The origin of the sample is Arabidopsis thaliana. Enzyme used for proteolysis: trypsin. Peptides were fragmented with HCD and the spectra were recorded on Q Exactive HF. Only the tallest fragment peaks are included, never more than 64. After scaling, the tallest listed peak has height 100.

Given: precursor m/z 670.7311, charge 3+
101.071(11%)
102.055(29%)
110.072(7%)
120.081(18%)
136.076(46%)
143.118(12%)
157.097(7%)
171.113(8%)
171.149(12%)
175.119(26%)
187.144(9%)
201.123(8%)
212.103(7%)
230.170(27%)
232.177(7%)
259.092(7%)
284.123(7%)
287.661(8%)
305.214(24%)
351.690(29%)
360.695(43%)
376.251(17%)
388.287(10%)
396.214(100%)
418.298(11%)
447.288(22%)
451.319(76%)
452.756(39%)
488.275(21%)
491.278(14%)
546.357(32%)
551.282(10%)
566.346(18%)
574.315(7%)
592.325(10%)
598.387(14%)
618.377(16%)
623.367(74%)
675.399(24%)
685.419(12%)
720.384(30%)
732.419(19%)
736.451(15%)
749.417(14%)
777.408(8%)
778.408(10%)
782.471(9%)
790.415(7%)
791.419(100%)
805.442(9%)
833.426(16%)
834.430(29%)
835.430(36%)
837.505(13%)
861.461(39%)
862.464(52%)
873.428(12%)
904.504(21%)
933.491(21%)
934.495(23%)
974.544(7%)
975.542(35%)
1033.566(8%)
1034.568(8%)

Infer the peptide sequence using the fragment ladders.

Precursor: m/z 670.7311; charge: 3+; neutral mass: 2009.171 Da.

y fragments, read from the C-terminus, starting with one water and one proton (19.018):
y1 451.319: +432.301 = K(+304.21)
y2 566.346: +115.027 = D
y3 623.367: +57.021 = G
y4 736.451: +113.084 = L/I
y5 837.505: +101.054 = T
Last y -> MH+ (whole peptide): 1172.67 = a stretch of undetermined residues

b series | from N-terminus | start H+ (1.007):
b? 491.278: +490.271 = possibly W, or A + D, or E + G, after taking off the terminal +304.21 (order not shown)
b? 592.325: +101.047 = T
b? 720.384: +128.059 = Q
b? 791.419: +71.035 = A
b? 904.504: +113.085 = L/I
b? 975.542: +71.038 = A

Given the precursor mass, the b ion at 975.542 and the y ion at 837.505 break bonds that are 198.14 apart: a gap consistent with V + V

Together the steps give {490.271}TQALA{198.14}TLGDK[+304.2071], with each open stretch written as its mass. L is written for L/I.

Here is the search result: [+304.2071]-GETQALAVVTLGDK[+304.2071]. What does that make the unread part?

490.271 Da is [+304.2071]-GE, whose residues add up to 490.271.
198.14 Da is VV, whose residues add up to 198.137.
Peptide mass: 2009.165 Da (calculated).

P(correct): 99%
Peak annotations:
m/z 101.07: imm. Q
m/z 102.06: imm. E
m/z 305.21: cleaved tag
m/z 451.32: y1+
m/z 491.28: b2+
m/z 566.35: y2+
m/z 574.32: b3-H2O+
m/z 592.33: b3+
m/z 623.37: y3+
m/z 720.38: b4+
m/z 736.45: y4+
m/z 791.42: b5+
m/z 837.51: y5+
m/z 904.50: b6+
m/z 975.54: b7+